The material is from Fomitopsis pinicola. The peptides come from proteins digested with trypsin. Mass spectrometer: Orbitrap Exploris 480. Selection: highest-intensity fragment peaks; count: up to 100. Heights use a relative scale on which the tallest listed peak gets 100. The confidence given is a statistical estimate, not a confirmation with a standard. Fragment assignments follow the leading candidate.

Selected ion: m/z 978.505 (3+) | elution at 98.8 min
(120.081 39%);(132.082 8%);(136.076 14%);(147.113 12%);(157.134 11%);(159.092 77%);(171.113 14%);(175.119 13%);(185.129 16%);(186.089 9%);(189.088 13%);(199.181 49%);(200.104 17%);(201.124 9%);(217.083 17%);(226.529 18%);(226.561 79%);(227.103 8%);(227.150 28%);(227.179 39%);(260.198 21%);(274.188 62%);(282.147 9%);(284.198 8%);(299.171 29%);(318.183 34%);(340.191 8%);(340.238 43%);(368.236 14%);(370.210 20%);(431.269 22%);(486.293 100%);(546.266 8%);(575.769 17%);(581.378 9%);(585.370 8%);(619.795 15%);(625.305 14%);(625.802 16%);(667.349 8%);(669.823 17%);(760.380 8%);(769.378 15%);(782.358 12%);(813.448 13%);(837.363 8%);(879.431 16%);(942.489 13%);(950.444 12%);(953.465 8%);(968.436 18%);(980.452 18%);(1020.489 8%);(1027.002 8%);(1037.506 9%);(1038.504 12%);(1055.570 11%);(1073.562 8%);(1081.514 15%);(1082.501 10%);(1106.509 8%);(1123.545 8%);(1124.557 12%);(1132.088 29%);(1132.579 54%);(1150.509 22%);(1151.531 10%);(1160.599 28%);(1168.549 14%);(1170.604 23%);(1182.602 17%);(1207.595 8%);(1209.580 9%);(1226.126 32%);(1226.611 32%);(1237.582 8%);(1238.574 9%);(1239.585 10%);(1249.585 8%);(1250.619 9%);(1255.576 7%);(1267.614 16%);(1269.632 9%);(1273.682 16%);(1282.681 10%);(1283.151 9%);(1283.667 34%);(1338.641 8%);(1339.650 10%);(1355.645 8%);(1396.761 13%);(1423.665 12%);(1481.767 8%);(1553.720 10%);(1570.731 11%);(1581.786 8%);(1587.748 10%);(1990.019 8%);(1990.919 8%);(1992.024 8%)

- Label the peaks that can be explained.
  147.113,y1
260.198,y2
486.293,y4
585.370,y5
813.448,y7
942.489,y8
1055.570,y9
1170.604,y10
1283.667,y11
1396.761,y12
968.436,b9
1081.514,b10
1168.549,b11
1267.614,b12
1338.641,b13
1992.024,b19
282.147,b3-H2O
1150.509,b11-H2O
1249.585,b12-H2O
171.113,a2
299.171,internal VAQ
370.210,internal VAQA
1339.650,b13 M+1

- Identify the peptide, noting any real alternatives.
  {"PTTPPDETEISVAQAIIDLENNVPELK": 0.99}

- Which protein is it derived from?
  Cns1/TTC4 wheel domain-containing protein (FOMPIDRAFT_151062, S8ECR7, Fomitopsis schrenkii), residues 365 to 391.